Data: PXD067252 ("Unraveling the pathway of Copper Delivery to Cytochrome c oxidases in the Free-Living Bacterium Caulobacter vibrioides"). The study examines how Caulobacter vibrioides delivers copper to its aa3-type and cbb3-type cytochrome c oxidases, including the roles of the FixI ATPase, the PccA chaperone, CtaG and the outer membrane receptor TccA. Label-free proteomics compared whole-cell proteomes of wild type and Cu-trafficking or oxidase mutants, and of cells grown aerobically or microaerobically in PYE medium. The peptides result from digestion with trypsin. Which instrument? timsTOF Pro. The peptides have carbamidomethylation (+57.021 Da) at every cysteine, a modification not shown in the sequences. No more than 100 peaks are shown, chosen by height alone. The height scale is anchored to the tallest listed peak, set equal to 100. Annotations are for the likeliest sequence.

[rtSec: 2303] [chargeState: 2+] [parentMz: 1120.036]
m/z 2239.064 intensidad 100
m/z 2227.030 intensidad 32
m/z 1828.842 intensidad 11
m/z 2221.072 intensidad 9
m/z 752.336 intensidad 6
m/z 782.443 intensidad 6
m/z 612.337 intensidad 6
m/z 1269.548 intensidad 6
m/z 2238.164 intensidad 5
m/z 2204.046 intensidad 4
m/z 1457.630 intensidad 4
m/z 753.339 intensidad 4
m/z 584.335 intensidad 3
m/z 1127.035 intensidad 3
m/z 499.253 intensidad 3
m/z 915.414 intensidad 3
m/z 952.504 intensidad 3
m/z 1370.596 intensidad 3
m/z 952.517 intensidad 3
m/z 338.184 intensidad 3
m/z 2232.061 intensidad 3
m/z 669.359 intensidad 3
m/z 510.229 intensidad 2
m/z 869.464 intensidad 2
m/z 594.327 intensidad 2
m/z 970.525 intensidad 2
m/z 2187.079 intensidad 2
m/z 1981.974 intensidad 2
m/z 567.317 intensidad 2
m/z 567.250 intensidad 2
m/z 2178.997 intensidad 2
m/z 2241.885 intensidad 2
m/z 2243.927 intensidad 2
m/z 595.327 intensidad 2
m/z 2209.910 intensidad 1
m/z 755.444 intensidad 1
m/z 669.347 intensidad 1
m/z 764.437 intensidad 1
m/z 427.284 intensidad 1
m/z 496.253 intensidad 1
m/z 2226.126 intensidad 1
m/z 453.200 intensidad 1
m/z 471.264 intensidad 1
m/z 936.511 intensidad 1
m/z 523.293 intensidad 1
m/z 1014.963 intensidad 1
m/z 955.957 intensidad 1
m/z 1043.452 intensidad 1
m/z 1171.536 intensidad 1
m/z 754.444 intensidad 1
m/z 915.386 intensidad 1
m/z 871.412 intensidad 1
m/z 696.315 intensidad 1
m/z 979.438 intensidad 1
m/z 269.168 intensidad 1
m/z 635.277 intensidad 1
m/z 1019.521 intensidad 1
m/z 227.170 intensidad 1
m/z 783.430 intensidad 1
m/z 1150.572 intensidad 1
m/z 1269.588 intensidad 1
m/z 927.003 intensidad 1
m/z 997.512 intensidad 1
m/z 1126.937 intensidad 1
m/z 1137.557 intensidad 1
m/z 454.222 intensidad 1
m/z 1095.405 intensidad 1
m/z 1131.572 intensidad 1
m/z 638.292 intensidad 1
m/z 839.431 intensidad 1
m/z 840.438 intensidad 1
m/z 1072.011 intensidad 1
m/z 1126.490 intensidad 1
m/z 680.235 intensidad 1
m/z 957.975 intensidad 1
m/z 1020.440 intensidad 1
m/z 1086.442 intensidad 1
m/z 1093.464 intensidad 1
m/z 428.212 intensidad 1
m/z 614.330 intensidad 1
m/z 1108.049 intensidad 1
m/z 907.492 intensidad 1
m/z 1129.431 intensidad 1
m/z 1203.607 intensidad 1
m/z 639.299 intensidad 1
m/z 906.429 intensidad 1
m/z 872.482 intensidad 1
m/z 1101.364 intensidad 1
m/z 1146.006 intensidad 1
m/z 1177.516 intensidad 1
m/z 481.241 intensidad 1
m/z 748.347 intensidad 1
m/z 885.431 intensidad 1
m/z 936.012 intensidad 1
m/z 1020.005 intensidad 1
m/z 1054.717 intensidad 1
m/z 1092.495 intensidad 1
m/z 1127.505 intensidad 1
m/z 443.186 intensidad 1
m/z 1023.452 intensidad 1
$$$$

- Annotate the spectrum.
  - p, 2239.064
- y8, 752.336
- b9, 782.443
- b7, 612.337
- y12, 1269.548
- y14, 1457.630
- y8 13C, 753.339
- b6, 499.253
- y9, 915.414
- b11-H2O, 952.504
- y13, 1370.596
- y2, 338.184
- b8, 669.359
- y4, 510.229
- b10, 869.464
- b7-H2O, 594.327
- b11, 970.525
- y20, 1981.974
- y5, 567.250
- b7-H2O 13C, 595.327
- b9-H2O, 764.437
- y19 2+, 955.957
- y10, 1043.452
- a9, 754.444
- y12 2+, 635.277
- y6, 638.292
- b6-H2O, 481.241

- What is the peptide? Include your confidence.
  {"AGEAGLLGLSTPEQYGGAGGDYR": "99%"}

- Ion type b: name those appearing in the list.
  b6, b7, b8, b9, b10 and b11.